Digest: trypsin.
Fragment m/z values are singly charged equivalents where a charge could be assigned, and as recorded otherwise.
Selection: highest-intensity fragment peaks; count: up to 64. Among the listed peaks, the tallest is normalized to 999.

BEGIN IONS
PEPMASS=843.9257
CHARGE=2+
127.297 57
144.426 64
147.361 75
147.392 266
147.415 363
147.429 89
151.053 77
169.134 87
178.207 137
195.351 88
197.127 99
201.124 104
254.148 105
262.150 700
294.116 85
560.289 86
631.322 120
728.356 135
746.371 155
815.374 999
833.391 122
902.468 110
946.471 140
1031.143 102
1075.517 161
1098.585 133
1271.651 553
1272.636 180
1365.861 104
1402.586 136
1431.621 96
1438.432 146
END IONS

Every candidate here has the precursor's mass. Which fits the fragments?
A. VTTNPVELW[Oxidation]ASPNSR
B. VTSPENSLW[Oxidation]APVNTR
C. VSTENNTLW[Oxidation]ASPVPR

Select A (VTTNPVELW[Oxidation]ASPNSR).

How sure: 0.90
Assignments:
815.374	y7-H2O
262.150	y2
1271.651	y11
1075.517	y9
946.471	y8
833.391	y7
631.322	y6
201.124	b2
197.127	internal PV
169.134	internal PV-CO
560.289	y5